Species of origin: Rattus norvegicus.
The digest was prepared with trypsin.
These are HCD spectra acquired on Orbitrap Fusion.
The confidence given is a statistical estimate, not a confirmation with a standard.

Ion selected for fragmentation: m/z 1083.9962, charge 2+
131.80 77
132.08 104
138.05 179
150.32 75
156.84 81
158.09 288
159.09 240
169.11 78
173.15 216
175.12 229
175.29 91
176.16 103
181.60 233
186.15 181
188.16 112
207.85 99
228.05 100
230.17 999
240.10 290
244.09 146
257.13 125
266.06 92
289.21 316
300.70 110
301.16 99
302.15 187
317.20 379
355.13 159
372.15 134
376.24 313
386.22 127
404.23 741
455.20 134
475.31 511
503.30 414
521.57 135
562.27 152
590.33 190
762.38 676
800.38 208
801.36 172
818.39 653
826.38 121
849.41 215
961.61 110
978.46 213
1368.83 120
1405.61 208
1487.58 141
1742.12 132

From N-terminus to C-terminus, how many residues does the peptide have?
18 amino acid residues.

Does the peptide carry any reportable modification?
Yes. On the peptide: a TMT 6/10/11-plex tag on the N-terminus.

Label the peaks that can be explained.
y1 at 175.12, y5 at 562.27, y7 at 818.39, y12 at 1405.61, b1 at 317.20, b2 at 404.23, b3 at 503.30, b4 at 590.33, b6 at 762.38, b7 at 849.41, b8 at 978.46, y1-NH3 at 158.09, y3-H2O at 301.16, y3-NH3 at 302.15, y7-H2O at 800.38, y7-NH3 at 801.36, b2-H2O at 386.22, a1 at 289.21, a2 at 376.24, a3 at 475.31, internal QD at 244.09, internal QQ at 257.13, internal QQD at 372.15, immonium W at 159.09, tag ion at 230.17

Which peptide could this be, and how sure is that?
(tmt)-SSVSGDSEQQDQQGWGSR (very strong)

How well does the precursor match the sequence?
The mass error is +0.1 ppm, as the calculated m/z is 1083.9961.

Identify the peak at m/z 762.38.
The peak at m/z 762.38 is b6: the first 6 residues (SSVSGD), charge 1+.

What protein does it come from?
Putative GTP-binding protein 6 (Gtpbp6, A0A8I5ZU18), residues 239 to 256 (shared; other genes: 1).

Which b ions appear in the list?
b1, b2, b3, b4, b6, b7 and b8.